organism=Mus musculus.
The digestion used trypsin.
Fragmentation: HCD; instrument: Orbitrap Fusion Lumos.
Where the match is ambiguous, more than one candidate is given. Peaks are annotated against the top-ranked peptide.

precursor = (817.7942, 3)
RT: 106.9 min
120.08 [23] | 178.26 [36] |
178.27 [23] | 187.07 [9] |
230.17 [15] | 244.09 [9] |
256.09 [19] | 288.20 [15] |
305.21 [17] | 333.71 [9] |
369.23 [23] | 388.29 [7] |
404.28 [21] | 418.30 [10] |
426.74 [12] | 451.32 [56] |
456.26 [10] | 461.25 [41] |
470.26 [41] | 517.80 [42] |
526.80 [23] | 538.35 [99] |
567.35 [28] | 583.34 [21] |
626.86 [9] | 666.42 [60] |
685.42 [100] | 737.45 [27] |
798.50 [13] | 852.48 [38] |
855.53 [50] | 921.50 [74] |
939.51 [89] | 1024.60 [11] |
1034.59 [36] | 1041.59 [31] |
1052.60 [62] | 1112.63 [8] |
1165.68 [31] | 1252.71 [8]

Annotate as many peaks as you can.
451.32  y1
538.35  y2
685.42  y3
798.50  y4
855.53  y5
1041.59  y7
1112.63  y8
404.28  b1
567.35  b2
666.42  b3
737.45  b4
852.48  b5
939.51  b6
1052.60  b7
1165.68  b8
1252.71  b9
921.50  b6-H2O
1034.59  b7-H2O
1024.60  a7
187.07  int(AD)
244.09  int(GEG)
120.08  F immonium
305.21  intact tag

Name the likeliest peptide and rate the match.
[TMTpro]-VYVADSLISSAGEGLFSK[TMTpro]
Confidence in the match: 99%

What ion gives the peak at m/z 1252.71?
The peak at m/z 1252.71 is the ion b9, which here means the first 9 residues (VYVADSLIS), charge 1+.

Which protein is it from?
Histone-lysine N-methyltransferase SETD7 (Setd7, Q8VHL1), residues 216 to 233.

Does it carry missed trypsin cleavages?
No.